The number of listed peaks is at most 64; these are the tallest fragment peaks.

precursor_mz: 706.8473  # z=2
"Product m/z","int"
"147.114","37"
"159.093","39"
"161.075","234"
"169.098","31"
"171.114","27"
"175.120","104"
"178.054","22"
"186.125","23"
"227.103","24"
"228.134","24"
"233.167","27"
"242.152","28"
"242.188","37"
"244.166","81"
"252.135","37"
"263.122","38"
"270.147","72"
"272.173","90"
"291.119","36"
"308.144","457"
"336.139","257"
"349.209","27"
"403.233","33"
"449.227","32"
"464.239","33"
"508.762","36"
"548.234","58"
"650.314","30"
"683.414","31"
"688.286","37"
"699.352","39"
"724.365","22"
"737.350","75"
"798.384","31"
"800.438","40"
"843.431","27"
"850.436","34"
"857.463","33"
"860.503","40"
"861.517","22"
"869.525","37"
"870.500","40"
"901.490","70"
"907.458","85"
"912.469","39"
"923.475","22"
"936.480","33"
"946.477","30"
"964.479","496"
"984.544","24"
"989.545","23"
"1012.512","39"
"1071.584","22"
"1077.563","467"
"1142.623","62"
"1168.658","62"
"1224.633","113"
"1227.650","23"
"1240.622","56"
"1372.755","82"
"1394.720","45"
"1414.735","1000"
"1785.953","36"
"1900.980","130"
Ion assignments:
  147.114 y(1) +K
  349.209 y(3) +TT
  464.239 y(4) +D
  650.314 y(5) +W
  737.350 y(6) +S
  850.436 y(7) +L
  907.458 y(8) +G
  964.479 y(9) +G
  1077.563 y(10) +I
  1224.633 y(11) +F
  336.139 b(2) +[Carbamidomethyl]-MF
  449.227 b(3) +I
  946.477 y(9)-H2O
  161.075 a(1)
  308.144 a(2)
  171.114 internal IG
  228.134 internal IGG
  159.093 Imm-W
Rank 1: [Carbamidomethyl]-MFIGGLSWDTTK - 75%; or M[Carbamidomethyl]FIGGLSWDTTK - 15%
Protein's organism: Homo sapiens

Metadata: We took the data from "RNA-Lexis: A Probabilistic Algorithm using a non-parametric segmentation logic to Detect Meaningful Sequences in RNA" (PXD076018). Sample species: Homo sapiens. Enzymatic digestion was performed using trypsin. Run on Orbitrap Exploris 480. Fragments with a clear isotope pattern were recalculated as singly charged ions.